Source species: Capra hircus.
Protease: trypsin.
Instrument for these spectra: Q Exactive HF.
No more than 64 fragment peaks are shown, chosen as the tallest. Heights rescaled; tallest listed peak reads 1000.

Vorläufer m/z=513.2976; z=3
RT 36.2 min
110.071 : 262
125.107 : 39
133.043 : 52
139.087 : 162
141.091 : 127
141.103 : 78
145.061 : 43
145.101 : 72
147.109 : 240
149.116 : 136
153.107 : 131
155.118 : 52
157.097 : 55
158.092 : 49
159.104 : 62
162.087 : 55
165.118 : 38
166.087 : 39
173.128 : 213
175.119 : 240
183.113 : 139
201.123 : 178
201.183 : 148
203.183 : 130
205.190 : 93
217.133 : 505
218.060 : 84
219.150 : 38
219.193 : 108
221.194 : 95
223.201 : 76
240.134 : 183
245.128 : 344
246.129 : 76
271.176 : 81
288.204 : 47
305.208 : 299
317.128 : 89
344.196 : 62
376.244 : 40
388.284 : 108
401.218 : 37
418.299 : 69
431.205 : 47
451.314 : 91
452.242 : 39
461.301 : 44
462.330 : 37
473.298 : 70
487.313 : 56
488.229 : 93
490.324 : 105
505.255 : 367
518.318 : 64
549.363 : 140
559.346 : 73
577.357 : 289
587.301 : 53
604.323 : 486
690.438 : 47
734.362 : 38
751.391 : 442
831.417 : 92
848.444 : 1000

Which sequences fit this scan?
LSGK[+304.2054]PFVGC[+57.0215]LR
ID confidence: very high, 99%

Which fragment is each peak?
175.12 -> y1, 288.20 -> y2, 505.26 -> y4, 604.32 -> y5, 751.39 -> y6, 848.44 -> y7, 201.12 -> b2, 690.44 -> b4, 158.09 -> y1-NH3, 271.18 -> y2-NH3, 431.21 -> y3-NH3, 488.23 -> y4-NH3, 587.30 -> y5-NH3, 734.36 -> y6-NH3, 831.42 -> y7-NH3, 183.11 -> b2-H2O, 240.13 -> b3-H2O, 173.13 -> a2, 145.06 -> int SG, 157.10 -> int VG, 217.13 -> int PF-CO, 218.06 -> int GC[+57.0215], 245.13 -> int PF, 317.13 -> int VGC[+57.0215], 344.20 -> int PFV, 401.22 -> int PFVG, 577.36 -> int SGK[+304.2054], 133.04 -> C(cam) immonium

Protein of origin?
Lipid-binding serum glycoprotein N-terminal domain-containing protein (A0A8C2P7J3), residues 50 to 60.